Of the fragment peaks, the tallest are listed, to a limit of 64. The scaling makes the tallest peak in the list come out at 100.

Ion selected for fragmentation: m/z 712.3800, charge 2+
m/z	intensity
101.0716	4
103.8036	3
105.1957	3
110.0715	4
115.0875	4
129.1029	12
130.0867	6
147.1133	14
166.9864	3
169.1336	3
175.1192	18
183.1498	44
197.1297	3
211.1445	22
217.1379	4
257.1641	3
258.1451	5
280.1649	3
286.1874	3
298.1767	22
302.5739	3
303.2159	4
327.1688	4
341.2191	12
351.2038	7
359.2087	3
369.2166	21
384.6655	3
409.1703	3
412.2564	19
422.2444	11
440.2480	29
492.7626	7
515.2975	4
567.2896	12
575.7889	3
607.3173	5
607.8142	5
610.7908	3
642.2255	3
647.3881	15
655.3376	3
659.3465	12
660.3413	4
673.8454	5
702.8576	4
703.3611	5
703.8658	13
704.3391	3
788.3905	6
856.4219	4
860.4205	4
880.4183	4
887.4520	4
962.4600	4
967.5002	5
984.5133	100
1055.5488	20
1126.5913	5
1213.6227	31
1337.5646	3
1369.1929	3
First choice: PLSAAPVEGSPDRK, probability 99%
PTMs: none | Elemental formula: C61H102N18O21 | Intensity explained: 76% | Bonds covered: 10 of 13 | Protein match: Rab11 family-interacting protein 5 (RAB11FIP5, Q9BXF6) | Position in protein: 529-542 | Species: Homo sapiens | Order taken from the database: P1-L2, G9-S10, P11-D12
Fragment assignments: y1-H2O (129.10), y1-NH3 (130.09), y1 (147.11), internal PV-CO (169.13), a2 (183.15), internal PV (197.13), b2 (211.14), b3-H2O (280.16), y2-NH3 (286.19), b3 (298.18), y2 (303.22), internal SAAP (327.17), a4 (341.22), b4-H2O (351.20), b4 (369.22), a5 (412.26), b5-H2O (422.24), b5 (440.25), y9++ (492.76), y4 (515.30), y12++ (607.32), y12++ M+1 (607.81), y13-NH3++ (655.34), y6 (659.35), precursor-NH3++ (703.87), y7 (788.39), y8 (887.45), y9-NH3 (967.50), y9 (984.51), y10 (1055.55), y11 (1126.59), y12 (1213.62)

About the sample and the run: Species of origin: Homo sapiens. Recorded for this sample: material: cells; extract: HLA class I bound peptides (immunoprecipitation); fraction: SCX fraction 2. Fragmentation used: HCD.